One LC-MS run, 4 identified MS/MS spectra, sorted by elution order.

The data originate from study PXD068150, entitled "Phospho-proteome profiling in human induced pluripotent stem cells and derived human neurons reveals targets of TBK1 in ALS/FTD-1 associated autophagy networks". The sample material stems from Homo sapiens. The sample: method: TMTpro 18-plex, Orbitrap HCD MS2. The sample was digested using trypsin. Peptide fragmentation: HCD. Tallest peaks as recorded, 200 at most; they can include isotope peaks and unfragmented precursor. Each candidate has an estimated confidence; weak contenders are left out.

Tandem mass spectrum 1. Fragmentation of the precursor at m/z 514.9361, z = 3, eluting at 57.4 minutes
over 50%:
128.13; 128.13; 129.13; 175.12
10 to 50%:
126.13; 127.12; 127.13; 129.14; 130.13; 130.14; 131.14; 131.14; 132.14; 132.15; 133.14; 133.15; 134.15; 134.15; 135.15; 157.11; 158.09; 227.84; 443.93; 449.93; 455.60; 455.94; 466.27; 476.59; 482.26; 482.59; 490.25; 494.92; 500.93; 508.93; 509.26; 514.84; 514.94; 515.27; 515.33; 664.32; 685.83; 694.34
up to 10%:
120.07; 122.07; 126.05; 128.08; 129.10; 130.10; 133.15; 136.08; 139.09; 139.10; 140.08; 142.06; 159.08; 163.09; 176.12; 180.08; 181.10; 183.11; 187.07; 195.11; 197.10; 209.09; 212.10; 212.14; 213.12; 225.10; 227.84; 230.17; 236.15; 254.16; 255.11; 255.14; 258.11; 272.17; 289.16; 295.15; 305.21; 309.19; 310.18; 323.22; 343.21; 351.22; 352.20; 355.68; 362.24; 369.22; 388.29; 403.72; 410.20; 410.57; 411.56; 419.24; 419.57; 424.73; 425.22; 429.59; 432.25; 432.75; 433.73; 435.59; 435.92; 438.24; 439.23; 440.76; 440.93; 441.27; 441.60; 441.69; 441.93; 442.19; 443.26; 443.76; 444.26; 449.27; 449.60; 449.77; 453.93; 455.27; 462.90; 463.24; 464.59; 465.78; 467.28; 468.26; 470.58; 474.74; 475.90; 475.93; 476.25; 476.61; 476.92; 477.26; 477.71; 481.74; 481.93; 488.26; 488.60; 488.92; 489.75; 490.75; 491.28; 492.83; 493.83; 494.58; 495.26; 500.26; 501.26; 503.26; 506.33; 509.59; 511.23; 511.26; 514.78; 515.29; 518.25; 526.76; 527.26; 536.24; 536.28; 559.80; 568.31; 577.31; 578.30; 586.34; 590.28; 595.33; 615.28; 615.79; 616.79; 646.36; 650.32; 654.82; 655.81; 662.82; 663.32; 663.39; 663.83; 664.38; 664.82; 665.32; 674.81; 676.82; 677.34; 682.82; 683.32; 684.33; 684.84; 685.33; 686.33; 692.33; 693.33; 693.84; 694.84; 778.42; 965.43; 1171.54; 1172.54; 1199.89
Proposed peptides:
1) (tmtpro)-GEADRDTYRR (confidence 0.95)
Calculated mass: 1541.7871 Da
Share of listed intensity explained: 53%
Explained peaks: {"175.12": "y1", "595.33": "y4", "355.68": "y5²⁺", "433.73": "y6²⁺", "526.76": "y8²⁺", "362.24": "b1", "491.28": "b2", "677.34": "b4", "474.74": "b6²⁺", "684.84": "b9²⁺", "157.11": "y1-H2O", "158.09": "y1-NH3", "578.30": "y4-NH3", "289.16": "y4-H2O²⁺", "693.33": "y5-NH3", "424.73": "y6-H2O²⁺", "425.22": "y6-NH3²⁺", "518.25": "y8-NH3²⁺", "508.93": "prec-H2O³⁺", "509.26": "prec-NH3³⁺", "514.94": "prec³⁺", "536.24": "int(RDTY)", "136.08": "immonium Y", "305.21": "tag ion", "126.13": "tag reporter", "127.12": "tag reporter", "127.13": "tag reporter", "128.13": "tag reporter", "128.13": "tag reporter", "129.13": "tag reporter", "129.14": "tag reporter", "130.13": "tag reporter", "130.14": "tag reporter", "131.14": "tag reporter", "131.14": "tag reporter", "132.14": "tag reporter", "132.15": "tag reporter", "133.14": "tag reporter", "133.15": "tag reporter", "133.15": "tag reporter", "134.15": "tag reporter", "134.15": "tag reporter", "135.15": "tag reporter", "176.12": "y1+i", "509.59": "prec-NH3³⁺+i", "515.27": "prec³⁺+i", "527.26": "y8²⁺+i"}

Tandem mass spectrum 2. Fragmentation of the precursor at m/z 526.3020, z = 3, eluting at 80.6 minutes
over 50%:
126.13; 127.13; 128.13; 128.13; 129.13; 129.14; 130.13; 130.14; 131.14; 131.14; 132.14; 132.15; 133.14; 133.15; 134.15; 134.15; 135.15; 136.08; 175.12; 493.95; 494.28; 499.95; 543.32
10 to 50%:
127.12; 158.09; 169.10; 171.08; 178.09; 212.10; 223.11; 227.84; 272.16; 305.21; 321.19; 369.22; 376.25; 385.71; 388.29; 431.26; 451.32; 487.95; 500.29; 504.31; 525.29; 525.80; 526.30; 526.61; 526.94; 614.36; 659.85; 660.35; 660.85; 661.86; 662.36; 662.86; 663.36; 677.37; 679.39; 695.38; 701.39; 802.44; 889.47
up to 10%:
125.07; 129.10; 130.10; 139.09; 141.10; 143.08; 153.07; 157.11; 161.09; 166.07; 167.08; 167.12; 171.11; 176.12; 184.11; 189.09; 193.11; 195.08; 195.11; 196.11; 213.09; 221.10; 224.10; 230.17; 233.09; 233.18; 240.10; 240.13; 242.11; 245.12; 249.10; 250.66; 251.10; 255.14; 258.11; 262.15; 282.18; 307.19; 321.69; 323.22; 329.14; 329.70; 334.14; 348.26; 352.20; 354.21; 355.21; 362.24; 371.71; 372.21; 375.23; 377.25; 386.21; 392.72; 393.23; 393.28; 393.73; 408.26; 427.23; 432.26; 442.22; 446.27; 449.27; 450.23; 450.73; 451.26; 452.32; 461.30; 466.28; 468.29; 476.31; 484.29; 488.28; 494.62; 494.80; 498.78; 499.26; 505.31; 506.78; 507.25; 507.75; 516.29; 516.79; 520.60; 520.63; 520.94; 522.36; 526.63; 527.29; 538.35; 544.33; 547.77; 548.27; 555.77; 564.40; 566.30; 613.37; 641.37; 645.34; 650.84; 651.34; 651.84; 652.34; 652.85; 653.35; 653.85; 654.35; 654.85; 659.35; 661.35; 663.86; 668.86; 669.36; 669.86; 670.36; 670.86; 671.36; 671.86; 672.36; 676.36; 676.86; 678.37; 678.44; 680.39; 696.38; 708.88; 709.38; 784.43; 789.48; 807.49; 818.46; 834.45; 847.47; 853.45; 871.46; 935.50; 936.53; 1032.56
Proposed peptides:
1) (tmtpro)-AQHEENIK(tmtpro) (confidence 0.90)
Calculated mass: 1575.8866 Da
Share of listed intensity explained: 47%
Explained peaks: {"451.32": "y1", "564.40": "y2", "678.44": "y3", "807.49": "y4", "936.53": "y5", "376.25": "b1", "504.31": "b2", "641.37": "b3", "321.19": "b3²⁺", "385.71": "b4²⁺", "450.23": "b5²⁺", "507.25": "b6²⁺", "789.48": "y4-H2O", "348.26": "a1", "476.31": "a2", "613.37": "a3", "520.63": "prec-NH3³⁺", "526.30": "prec³⁺", "305.21": "tag ion", "126.13": "tag reporter", "127.12": "tag reporter", "127.13": "tag reporter", "128.13": "tag reporter", "128.13": "tag reporter", "129.13": "tag reporter", "129.14": "tag reporter", "130.13": "tag reporter", "130.14": "tag reporter", "131.14": "tag reporter", "131.14": "tag reporter", "132.14": "tag reporter", "132.15": "tag reporter", "133.14": "tag reporter", "133.15": "tag reporter", "134.15": "tag reporter", "134.15": "tag reporter", "135.15": "tag reporter", "321.69": "b3²⁺+i", "377.25": "b1+i", "386.21": "b4²⁺+i", "450.73": "b5²⁺+i", "452.32": "y1+i", "505.31": "b2+i", "507.75": "b6²⁺+i", "526.63": "prec³⁺+i"}

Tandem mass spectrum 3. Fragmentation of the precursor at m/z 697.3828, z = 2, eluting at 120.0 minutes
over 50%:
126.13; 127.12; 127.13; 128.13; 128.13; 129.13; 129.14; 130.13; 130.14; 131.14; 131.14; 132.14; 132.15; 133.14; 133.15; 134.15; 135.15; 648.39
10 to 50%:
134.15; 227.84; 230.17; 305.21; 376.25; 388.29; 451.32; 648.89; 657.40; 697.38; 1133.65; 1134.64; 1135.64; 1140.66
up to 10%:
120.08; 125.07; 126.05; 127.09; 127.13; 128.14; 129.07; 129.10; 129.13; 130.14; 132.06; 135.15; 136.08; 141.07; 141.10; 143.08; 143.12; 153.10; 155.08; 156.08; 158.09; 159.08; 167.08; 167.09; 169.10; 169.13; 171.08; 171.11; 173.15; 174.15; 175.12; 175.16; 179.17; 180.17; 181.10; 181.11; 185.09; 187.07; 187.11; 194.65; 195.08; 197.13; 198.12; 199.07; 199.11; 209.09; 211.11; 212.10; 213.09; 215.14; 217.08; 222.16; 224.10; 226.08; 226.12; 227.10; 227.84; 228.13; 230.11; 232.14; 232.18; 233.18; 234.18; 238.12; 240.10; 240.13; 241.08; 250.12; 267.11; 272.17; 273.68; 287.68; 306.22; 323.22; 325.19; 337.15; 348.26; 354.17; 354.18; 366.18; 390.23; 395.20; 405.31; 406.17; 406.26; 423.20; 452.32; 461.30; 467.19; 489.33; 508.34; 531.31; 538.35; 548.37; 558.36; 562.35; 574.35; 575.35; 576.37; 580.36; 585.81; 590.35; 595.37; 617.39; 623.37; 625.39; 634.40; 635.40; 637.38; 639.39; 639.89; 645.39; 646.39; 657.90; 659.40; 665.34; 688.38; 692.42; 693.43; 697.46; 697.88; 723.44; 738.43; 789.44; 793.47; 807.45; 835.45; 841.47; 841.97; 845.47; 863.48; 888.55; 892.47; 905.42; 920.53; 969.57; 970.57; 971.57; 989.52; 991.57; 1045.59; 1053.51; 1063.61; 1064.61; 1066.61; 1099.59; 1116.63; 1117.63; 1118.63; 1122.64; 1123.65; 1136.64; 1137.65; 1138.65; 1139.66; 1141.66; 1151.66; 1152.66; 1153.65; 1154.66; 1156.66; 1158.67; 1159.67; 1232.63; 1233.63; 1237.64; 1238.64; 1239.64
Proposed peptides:
1) (tmtpro)-ALS(ph)TGEK(tmtpro) (confidence 0.95)
2) (tmtpro)-ALST(ph)GEK(tmtpro) (confidence 0.05)
Calculated mass: 1392.7511 Da
Share of listed intensity explained: 77%
Explained peaks (first sequence): {"451.32": "y1", "580.36": "y2", "637.38": "y3", "738.43": "y4", "905.42": "y5", "376.25": "b1", "489.33": "b2", "562.35": "y2-H2O", "807.45": "y5-H3PO4", "920.53": "y6-H3PO4", "558.36": "b3-H3PO4", "659.40": "b4-H3PO4", "845.47": "b6-H3PO4", "348.26": "a1", "648.39": "prec-H3PO4²⁺", "688.38": "prec-H2O²⁺", "697.38": "prec²⁺", "305.21": "tag ion", "126.13": "tag reporter", "127.12": "tag reporter", "127.13": "tag reporter", "127.13": "tag reporter", "128.13": "tag reporter", "128.13": "tag reporter", "128.14": "tag reporter", "129.13": "tag reporter", "129.13": "tag reporter", "129.14": "tag reporter", "130.13": "tag reporter", "130.14": "tag reporter", "130.14": "tag reporter", "131.14": "tag reporter", "131.14": "tag reporter", "132.14": "tag reporter", "132.15": "tag reporter", "133.14": "tag reporter", "133.15": "tag reporter", "134.15": "tag reporter", "134.15": "tag reporter", "135.15": "tag reporter", "135.15": "tag reporter", "306.22": "tag ion+i", "452.32": "y1+i", "648.89": "prec-H3PO4²⁺+i", "697.88": "prec²⁺+i"}

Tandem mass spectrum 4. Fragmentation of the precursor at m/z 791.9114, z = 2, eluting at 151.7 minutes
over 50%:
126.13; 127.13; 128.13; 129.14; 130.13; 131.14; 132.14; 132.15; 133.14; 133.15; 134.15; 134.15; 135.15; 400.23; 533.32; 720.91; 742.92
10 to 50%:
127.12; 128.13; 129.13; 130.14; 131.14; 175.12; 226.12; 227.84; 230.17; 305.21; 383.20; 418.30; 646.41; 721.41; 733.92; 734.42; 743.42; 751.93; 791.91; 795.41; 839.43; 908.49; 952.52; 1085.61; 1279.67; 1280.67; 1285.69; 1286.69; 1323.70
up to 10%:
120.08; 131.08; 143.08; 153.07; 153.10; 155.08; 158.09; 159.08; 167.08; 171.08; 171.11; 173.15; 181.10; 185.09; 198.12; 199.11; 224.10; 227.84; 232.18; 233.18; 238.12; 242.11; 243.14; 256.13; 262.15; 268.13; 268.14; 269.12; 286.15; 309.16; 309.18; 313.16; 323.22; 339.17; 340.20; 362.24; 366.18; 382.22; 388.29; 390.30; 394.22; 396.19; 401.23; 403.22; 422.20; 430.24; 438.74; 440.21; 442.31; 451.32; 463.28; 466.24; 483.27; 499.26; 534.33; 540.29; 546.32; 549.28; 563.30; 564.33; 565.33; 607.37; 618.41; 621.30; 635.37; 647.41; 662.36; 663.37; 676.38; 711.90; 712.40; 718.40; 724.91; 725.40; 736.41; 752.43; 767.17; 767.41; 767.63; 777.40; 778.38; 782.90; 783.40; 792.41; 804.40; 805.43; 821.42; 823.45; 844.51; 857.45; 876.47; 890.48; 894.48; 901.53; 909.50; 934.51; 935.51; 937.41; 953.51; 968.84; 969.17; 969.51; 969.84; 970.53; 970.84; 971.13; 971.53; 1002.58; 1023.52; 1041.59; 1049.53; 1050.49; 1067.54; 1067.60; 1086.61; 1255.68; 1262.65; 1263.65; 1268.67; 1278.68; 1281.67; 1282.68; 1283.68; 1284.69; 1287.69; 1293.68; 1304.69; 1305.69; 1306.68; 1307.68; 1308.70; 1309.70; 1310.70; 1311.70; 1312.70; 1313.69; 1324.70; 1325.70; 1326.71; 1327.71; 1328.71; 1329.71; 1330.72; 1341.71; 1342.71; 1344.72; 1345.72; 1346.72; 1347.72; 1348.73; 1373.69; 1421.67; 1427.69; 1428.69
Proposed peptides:
1) (tmtpro)-LDIPTGTT(ph)PQR (confidence 0.99)
Calculated mass: 1581.8088 Da
Share of listed intensity explained: 65%
Explained peaks: {"175.12": "y1", "400.23": "y3", "937.41": "y8", "1050.49": "y9", "418.30": "b1", "533.32": "b2", "646.41": "b3", "844.51": "b5", "901.53": "b6", "1002.58": "b7", "158.09": "y1-NH3", "286.15": "y2-NH3", "382.22": "y3-H2O", "383.20": "y3-NH3", "483.27": "y4-H3PO4", "839.43": "y8-H3PO4", "952.52": "y9-H3PO4", "1067.54": "y10-H3PO4", "1085.61": "b8-H3PO4", "390.30": "a1", "618.41": "a3", "742.92": "prec-H3PO4²⁺", "782.90": "prec-H2O²⁺", "791.91": "prec²⁺", "238.12": "int(PTG-H2O)", "256.13": "int(PTG)", "305.21": "tag ion", "126.13": "tag reporter", "127.12": "tag reporter", "127.13": "tag reporter", "128.13": "tag reporter", "128.13": "tag reporter", "129.13": "tag reporter", "129.14": "tag reporter", "130.13": "tag reporter", "130.14": "tag reporter", "131.14": "tag reporter", "131.14": "tag reporter", "132.14": "tag reporter", "132.15": "tag reporter", "133.14": "tag reporter", "133.15": "tag reporter", "134.15": "tag reporter", "134.15": "tag reporter", "135.15": "tag reporter", "401.23": "y3+i", "534.33": "b2+i", "647.41": "b3+i", "743.42": "prec-H3PO4²⁺+i", "783.40": "prec-H2O²⁺+i", "792.41": "prec²⁺+i", "953.51": "y9-H3PO4+i", "1086.61": "b8-H3PO4+i"}